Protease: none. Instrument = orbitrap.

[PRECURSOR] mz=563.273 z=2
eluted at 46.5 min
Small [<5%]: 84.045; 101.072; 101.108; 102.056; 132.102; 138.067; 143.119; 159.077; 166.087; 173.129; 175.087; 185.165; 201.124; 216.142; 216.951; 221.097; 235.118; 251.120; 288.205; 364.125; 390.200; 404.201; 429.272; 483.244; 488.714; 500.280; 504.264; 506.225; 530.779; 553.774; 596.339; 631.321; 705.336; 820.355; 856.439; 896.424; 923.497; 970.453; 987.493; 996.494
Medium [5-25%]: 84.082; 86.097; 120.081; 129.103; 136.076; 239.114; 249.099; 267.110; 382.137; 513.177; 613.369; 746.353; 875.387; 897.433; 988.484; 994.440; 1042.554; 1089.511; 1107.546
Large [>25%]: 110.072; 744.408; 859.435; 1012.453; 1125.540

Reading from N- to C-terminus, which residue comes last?
L/I = leucine or isoleucine.

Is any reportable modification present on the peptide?
Modifications to report: none.

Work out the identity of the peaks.
1125.540 = precursor, 110.072 = imm H, 859.435 = y7, 744.408 = y6, 988.484 = y8, 267.110 = b2, 613.369 = y5, 86.097 = imm L/I, 239.114 = a2, 382.137 = b3, 249.099 = b2-H2O, 994.440 = b8, 513.177 = b4, 364.125 = b3-H2O, 288.205 = y2, 84.045 = imm E-H2O, 132.102 = y1, 102.056 = imm E, 596.339 = y5-NH3

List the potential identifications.
HEDMPVERI 99%

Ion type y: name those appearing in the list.
y1, y2, y5, y6, y7 and y8.

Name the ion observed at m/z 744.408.
At m/z 744.408 the ion is y6, which denotes the last 6 residues (MPVERI), charge 1+.

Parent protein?
Retinoic acid receptor RXR-gamma (RXRG, P48443), residues 231 to 239.